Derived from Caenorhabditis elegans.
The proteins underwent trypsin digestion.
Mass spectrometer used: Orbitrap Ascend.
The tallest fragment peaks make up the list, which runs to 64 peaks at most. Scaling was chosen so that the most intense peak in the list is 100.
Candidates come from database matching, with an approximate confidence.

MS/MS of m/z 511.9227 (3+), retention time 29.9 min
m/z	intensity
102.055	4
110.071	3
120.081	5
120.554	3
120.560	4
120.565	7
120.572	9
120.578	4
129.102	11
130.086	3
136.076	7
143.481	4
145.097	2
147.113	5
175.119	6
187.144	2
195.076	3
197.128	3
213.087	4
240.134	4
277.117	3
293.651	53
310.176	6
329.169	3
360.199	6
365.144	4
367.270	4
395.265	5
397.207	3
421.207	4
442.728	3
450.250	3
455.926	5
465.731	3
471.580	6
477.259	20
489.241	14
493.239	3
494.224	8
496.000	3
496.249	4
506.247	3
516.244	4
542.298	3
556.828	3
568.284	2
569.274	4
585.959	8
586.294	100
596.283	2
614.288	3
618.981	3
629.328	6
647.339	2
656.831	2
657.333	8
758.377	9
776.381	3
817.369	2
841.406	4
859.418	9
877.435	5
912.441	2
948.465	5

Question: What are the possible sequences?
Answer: EKFEIETAPENAR
P(correct): 99%

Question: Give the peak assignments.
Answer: 102.055 a(1); 120.081 imm. F; 120.572 b(2)-18^2; 175.119 y(1); 240.134 b(2)-18; 277.117 FE internal; 293.651 y(5)^2; 329.169 y(6)^2; 360.199 y(3); 465.731 b(8)-18^2; 489.241 y(4); 506.247 parent-17^3; 516.244 b(4)-18; 568.284 y(5)-18; 586.294 y(5); 629.328 b(5)-18; 647.339 b(5); 657.333 y(6); 758.377 y(7); 776.381 b(6); 859.418 b(7)-18; 877.435 b(7); 948.465 b(8)